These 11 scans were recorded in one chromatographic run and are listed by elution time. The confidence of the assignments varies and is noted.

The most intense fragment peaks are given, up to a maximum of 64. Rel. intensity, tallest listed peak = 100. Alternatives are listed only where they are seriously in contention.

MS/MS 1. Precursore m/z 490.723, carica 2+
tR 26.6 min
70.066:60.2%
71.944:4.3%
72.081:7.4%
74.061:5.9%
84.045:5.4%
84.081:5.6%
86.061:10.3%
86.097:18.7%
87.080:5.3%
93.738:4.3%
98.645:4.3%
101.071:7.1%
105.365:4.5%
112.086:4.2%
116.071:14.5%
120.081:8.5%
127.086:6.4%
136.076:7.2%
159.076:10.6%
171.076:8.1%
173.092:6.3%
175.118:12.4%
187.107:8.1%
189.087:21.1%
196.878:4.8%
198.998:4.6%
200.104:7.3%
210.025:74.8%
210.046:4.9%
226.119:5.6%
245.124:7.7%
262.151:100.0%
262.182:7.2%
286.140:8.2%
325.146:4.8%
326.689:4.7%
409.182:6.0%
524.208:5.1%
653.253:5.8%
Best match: none found

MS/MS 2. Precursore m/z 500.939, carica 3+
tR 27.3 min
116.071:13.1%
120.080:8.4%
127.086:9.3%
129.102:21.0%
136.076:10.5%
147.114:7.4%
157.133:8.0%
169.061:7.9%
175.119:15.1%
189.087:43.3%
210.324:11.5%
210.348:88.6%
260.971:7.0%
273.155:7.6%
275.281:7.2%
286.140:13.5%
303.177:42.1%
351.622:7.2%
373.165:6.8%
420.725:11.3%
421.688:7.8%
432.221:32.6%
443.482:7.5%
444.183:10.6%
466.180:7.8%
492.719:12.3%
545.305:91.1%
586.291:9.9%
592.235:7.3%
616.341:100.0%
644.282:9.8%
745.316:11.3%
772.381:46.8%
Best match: LKAETDNIALEQR
ID confidence: 98%
Backbone bonds with an ion: 6 of 12 | Organism: Dictyostelium discoideum
Labelled peaks: y(1) at 175.12, y(4)++ at 273.16, y(2) at 303.18, y(3) at 432.22, y(4) at 545.31, y(10)-NH3++ at 586.29, y(5) at 616.34, b(7) at 772.38

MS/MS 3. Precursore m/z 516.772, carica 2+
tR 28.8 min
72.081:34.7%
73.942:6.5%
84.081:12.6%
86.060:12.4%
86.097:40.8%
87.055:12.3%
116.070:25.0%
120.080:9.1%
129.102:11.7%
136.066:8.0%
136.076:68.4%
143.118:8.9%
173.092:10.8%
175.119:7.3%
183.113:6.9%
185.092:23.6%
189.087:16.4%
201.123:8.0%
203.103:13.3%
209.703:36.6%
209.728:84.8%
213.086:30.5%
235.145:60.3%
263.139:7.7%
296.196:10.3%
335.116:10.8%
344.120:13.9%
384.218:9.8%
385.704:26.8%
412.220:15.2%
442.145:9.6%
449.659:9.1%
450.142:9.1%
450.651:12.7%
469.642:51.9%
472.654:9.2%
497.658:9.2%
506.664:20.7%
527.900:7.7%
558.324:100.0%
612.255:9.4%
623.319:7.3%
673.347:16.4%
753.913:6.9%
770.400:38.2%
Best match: VYPDPSNIK
ID confidence: 55%
Labelled peaks: imm. V at 72.08, imm. K-NH3 at 84.08, imm. L/I at 86.10, imm. N at 87.06, y(1)-H2O at 129.10, imm. Y at 136.08, PS internal at 185.09, PD internal at 213.09, a(2) at 235.15, b(2) at 263.14, y(7)++ at 385.70, y(5) at 558.32, y(6) at 673.35, y(7) at 770.40

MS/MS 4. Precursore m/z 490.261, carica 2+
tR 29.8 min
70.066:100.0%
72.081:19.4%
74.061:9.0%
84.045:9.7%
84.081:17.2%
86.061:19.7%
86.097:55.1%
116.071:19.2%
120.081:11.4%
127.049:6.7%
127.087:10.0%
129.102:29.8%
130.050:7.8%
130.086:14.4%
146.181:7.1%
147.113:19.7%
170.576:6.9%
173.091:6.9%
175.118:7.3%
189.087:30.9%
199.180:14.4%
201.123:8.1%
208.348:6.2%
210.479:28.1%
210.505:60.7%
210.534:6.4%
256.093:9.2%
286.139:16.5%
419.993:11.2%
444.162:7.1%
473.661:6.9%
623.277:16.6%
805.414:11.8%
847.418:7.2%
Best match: unidentified

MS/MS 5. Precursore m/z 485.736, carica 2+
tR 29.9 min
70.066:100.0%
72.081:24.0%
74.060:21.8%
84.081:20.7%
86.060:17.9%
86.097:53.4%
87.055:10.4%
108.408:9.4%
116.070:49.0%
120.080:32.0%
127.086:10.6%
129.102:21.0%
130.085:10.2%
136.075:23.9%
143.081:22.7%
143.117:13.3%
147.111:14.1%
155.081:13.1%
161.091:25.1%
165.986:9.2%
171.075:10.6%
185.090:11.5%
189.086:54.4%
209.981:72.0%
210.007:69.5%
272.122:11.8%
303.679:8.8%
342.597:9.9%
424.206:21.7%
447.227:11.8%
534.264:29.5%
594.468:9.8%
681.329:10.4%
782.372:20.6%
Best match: STTFSNWK
ID confidence: 95%
Backbone bonds with an ion: 5 of 7 | Organism: Dictyostelium discoideum
Labelled peaks: imm. T at 74.06, imm. K-NH3 at 84.08, imm. N at 87.06, imm. F at 120.08, y(1)-H2O at 129.10, y(1)-NH3 at 130.09, y(1) at 147.11, a(2) at 161.09, b(2)-H2O at 171.08, b(2) at 189.09, b(3)-H2O at 272.12, y(3) at 447.23, y(4) at 534.26, y(5) at 681.33, y(6) at 782.37

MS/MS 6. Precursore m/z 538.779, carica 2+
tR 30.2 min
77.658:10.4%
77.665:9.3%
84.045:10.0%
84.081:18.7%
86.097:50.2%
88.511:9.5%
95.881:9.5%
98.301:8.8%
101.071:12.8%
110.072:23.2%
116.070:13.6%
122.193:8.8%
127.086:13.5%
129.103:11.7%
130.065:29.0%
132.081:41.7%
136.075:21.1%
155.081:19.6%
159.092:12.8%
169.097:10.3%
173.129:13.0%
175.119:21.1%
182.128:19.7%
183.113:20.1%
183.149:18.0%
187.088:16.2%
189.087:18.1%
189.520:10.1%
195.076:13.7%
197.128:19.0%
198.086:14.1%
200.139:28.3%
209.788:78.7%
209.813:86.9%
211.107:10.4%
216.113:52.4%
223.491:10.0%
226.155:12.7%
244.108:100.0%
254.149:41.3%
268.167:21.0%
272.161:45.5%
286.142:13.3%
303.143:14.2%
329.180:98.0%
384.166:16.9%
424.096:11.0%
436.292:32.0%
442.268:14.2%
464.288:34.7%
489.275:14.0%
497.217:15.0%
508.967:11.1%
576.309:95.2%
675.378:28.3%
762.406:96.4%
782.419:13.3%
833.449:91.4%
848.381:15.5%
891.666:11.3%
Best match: GWASVSSQVR
ID confidence: 95%
Backbone bonds with an ion: 6 of 9 | Organism: Dictyostelium discoideum
Labelled peaks: imm. Q-NH3 at 84.05, imm. Q at 101.07, imm. W at 159.09, y(1) at 175.12, a(2) at 216.11, b(2) at 244.11, b(4)-H2O at 384.17, y(4) at 489.28, y(5) at 576.31, y(6) at 675.38, y(7) at 762.41, y(8) at 833.45

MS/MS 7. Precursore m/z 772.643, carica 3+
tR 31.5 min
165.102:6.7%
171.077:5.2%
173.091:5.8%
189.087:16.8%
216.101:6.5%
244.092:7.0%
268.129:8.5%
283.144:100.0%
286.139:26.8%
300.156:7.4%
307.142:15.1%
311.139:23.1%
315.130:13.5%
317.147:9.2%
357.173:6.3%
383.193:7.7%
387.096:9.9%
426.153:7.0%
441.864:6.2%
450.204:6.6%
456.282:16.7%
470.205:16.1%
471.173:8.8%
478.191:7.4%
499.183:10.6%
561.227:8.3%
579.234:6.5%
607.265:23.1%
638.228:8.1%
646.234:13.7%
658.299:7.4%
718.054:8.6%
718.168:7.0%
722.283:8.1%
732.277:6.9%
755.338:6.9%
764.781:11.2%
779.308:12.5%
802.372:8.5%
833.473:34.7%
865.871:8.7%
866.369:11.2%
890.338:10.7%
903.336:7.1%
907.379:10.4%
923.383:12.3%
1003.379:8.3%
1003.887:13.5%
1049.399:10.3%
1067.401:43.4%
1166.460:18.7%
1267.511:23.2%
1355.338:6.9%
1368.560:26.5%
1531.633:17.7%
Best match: no confident match

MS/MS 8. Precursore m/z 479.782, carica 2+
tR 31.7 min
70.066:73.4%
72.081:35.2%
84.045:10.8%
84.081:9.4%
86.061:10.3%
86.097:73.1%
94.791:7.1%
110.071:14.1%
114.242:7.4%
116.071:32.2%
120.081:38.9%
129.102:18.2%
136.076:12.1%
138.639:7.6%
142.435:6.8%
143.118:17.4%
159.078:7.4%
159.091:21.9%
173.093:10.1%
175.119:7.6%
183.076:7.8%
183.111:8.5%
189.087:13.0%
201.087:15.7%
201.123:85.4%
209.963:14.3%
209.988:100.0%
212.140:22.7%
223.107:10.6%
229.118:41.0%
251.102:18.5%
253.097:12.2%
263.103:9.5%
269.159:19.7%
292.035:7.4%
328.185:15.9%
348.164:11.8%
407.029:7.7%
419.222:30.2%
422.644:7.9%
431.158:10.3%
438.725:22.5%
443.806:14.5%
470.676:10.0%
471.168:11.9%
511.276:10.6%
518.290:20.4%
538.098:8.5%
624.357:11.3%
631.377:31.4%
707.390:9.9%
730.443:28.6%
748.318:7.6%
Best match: DIVLVGGASK
ID confidence: 80%
Labelled peaks: imm. V at 72.08, imm. K-NH3 at 84.08, imm. L/I at 86.10, y(1)-H2O at 129.10, a(2) at 201.12, b(2) at 229.12, b(3) at 328.19, y(5) at 419.22, y(6) at 518.29, y(7) at 631.38, y(8) at 730.44

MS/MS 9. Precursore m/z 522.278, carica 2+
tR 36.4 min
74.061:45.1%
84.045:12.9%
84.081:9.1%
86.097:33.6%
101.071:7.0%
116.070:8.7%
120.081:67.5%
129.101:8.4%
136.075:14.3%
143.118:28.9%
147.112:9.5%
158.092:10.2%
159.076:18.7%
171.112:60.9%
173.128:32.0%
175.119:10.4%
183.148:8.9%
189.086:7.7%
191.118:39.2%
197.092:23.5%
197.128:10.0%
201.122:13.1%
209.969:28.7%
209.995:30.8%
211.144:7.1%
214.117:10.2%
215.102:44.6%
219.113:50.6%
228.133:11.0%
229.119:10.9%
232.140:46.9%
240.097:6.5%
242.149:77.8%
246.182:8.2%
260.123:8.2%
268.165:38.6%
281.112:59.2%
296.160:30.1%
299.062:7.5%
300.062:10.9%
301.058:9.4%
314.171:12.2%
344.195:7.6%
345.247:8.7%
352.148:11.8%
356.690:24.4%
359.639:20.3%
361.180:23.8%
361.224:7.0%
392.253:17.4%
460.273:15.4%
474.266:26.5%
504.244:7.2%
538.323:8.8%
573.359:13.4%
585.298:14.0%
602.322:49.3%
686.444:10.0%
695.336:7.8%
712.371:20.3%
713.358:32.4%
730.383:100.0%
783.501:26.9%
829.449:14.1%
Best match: not identified

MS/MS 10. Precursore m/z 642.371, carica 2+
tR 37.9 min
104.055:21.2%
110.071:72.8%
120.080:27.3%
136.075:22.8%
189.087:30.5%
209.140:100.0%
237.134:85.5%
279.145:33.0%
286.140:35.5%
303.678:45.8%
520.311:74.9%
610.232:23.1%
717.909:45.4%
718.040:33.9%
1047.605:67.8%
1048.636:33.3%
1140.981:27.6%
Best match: HVIEALTPYLK
ID confidence: 55%
Labelled peaks: imm. H at 110.07, imm. Y at 136.08, a(2) at 209.14, b(2) at 237.13, y(4) at 520.31, y(9) at 1047.61

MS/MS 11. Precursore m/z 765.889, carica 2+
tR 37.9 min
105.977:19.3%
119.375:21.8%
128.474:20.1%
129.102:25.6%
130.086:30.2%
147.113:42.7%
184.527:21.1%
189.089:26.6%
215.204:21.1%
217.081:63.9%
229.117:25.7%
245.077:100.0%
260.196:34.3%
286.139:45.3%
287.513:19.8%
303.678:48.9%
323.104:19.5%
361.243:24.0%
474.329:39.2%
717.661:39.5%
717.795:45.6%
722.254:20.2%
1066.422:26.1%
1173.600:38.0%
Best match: DEIDNQNEVLTIK
ID confidence: 95%
Backbone bonds with an ion: 6 of 12 | Organism: Dictyostelium discoideum
Labelled peaks: y(1)-H2O at 129.10, y(1)-NH3 at 130.09, y(1) at 147.11, a(2) at 217.08, ID internal at 229.12, b(2) at 245.08, y(2) at 260.20, y(3) at 361.24, y(4) at 474.33, y(10) at 1173.60

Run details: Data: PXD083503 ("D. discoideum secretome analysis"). The sample was obtained from Dictyostelium discoideum. Cells starved 6 h at 50 million cells/mL in phosphate buffer-sorbitol with CaCl2; supernatant cleared by successive centrifugations and 0.22 µm filtration; proteins identified by ESI-LC-MS/MS on a Q Exactive. Conditions of this sample: material: culture supernatant (secretome); treatment: starvation; time: 6 h; medium: phosphate buffer-sorbitol with 100 µM CaCl2. Protein digestion was performed with trypsin. Spectra were acquired on Q Exactive.